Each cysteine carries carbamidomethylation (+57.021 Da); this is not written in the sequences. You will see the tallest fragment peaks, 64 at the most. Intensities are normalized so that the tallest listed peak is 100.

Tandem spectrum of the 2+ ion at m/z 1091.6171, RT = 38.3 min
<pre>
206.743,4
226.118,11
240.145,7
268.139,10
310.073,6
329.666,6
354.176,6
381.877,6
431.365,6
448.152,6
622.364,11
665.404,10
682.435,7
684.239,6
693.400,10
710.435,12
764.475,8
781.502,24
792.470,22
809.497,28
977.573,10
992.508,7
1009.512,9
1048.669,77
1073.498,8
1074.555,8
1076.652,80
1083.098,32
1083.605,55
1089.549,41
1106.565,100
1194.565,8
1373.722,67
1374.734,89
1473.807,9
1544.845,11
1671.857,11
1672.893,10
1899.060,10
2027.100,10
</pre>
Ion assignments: 1009.512 [y8]; 1106.565 [y9 +P]; 1373.722 [y12 +PAV]; 809.497 [b7]; 1076.652 [b10 +PAV]; 268.139 [b2-NH3]; 622.364 [b5-NH3]; 693.400 [b6-NH3]; 792.470 [b7-NH3]; 781.502 [a7]; 1083.098 [parent-NH3++]; 226.118 [int(PQ)]; 354.176 [int(PQQ)]; 1083.605 [parent-NH3++ 13C]; 1374.734 [y12 13C]
Top hit: RQIIQAVPAVPPPQQQQQR
How sure: 0.90
Molecular formula: C95H160N32O27; Calculated mass: 2181.2131 Da; Precursor error: +3.0 ppm; Share of listed intensity explained: 65%; Backbone bonds with an ion: 3 of 18

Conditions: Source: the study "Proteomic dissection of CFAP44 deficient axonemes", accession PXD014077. The sample derives from Leishmania mexicana MHOM/GT/2001/U1103. Sample conditions: strain: MHOM/GT/2001/U1103 Cas9 T7; material: flagellar skeletons (axonemes) of promastigotes; genotype: parental (Cas9 T7); extract: detergent- and salt-insoluble flagellar skeleton fraction. Proteins were subjected to digestion with trypsin. Instrument and fragmentation method: Q Exactive, HCD.